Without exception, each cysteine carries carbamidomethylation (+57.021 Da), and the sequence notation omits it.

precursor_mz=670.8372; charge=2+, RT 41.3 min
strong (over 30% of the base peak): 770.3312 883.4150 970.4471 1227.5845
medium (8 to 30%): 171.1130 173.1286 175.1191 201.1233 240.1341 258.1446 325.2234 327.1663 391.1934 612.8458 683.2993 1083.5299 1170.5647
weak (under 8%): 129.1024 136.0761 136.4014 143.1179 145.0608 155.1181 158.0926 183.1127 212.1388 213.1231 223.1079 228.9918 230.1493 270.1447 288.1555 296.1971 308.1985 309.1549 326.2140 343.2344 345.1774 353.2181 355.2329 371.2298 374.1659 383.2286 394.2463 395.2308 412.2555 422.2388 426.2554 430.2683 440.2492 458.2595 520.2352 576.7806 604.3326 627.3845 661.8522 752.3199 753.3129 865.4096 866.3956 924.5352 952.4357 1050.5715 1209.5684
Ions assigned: 175.12 [y1 +R] | 391.19 [y3 +SE] | 520.24 [y4 +E] | 683.30 [y5 +Y] | 770.33 [y6 +S] | 883.42 [y7 +L] | 970.45 [y8 +S] | 1083.53 [y9 +I] | 1170.56 [y10 +S] | 1227.58 [y11 +G] | 171.11 [b2 +IG] | 258.14 [b3 +S] | 371.23 [b4 +I] | 458.26 [b5 +S] | 158.09 [y1-17] | 374.17 [y3-17] | 752.32 [y6-18] | 865.41 [y7-18] | 866.40 [y7-17] | 952.44 [y8-18] | 576.78 [y10-18^2] | 1209.57 [y11-18] | 240.13 [b3-18] | 353.22 [b4-18] | 440.25 [b5-18] | 143.12 [a2] | 230.15 [a3] | 343.23 [a4] | 430.27 [a5] | 145.06 [int GS] | 173.13 [int SI-28] | 183.11 [int SI-18] | 201.12 [int SI] | 270.14 [int SIS-18] | 288.16 [int SIS] | 345.18 [int GSIS] | 136.08 [Y immonium]
Candidate peptides:
- IGSISLSYESER (prob. 99%)
Modifications: none; Theoretical neutral mass: 1339.6620 Da; Precursor mass error: -1.6 ppm; Backbone bonds with an ion: 10 of 11; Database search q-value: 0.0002; Observed mass: 1339.660 Da; Residues the ladder does not order: S10-E11

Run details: Conditions of this sample: organism: Metallosphaera javensis; material: whole cells; treatment: none (host monoculture). Proteins were cut into peptides with trypsin. Instrument: Orbitrap Exploris 480; fragmentation: HCD.